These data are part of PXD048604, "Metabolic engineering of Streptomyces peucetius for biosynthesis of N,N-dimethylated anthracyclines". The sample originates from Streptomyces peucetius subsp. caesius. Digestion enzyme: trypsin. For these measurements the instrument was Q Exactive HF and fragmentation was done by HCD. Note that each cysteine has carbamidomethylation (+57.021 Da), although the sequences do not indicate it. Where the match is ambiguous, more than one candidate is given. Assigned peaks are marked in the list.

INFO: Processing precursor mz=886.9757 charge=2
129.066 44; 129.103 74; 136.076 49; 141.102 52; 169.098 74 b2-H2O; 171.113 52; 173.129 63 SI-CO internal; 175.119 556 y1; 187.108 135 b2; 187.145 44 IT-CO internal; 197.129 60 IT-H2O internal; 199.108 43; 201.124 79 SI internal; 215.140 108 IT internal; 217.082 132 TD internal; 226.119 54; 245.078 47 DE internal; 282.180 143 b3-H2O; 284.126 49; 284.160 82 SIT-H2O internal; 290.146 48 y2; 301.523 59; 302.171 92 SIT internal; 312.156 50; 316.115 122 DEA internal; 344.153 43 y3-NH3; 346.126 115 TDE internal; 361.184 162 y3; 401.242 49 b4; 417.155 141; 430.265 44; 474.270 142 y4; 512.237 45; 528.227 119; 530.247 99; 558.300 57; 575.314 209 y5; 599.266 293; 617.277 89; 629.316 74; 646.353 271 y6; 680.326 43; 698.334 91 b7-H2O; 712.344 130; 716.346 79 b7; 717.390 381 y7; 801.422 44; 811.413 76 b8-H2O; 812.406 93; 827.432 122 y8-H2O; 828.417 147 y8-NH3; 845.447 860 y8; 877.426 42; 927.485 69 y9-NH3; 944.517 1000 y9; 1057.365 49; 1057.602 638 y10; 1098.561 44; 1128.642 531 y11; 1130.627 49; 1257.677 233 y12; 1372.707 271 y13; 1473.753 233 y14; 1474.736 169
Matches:
1. VSITDEALVQAATLADR (99%)
Mods: none | Theoretical neutral mass: 1771.9316 Da | Mass error: +3.0 ppm | Backbone bonds with an ion: 15 of 16 | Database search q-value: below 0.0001 | Protein match: ATP-dependent Clp protease ATP-binding subunit (OGH68_20580, A0ABY6ICN5) | Taxon: Streptomyces peucetius | Measured neutral mass: 1771.937 Da